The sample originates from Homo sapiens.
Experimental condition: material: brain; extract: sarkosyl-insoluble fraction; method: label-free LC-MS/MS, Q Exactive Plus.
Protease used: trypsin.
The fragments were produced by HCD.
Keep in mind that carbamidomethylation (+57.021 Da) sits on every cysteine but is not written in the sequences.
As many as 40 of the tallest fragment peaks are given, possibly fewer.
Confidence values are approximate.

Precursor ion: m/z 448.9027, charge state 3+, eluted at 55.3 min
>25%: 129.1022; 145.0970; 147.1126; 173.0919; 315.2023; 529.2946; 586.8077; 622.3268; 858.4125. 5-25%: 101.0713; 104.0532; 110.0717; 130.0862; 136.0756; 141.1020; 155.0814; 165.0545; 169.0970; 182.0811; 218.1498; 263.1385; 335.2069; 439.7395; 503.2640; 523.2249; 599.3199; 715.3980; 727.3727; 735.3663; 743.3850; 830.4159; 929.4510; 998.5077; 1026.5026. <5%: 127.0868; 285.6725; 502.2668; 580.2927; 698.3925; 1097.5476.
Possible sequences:
#1 TADGERLVGMPAK: almost certain, 99%
Modified residues: none
Calculated monoisotopic mass: 1343.6867 Da
Precursor error: -0.3 ppm
Matched intensity: 63%
Taxon: Homo sapiens
Precursor neutral mass: 1343.686 Da
Termini: one end was not made by the enzyme
Order not shown by the fragments: G4-V8, G9-M10
Explained peaks:
y1 147.11
y2 218.15
y3 315.20
y5 503.26
y10(2+) 529.29
y11(2+) 586.81
y12(2+) 622.33
b2 173.09
y1-18 129.10
y1-17 130.09
y7-17 698.39
b2-18 155.08
a2 145.10
internal PA-28 141.10
internal PA 169.10
imm M 104.05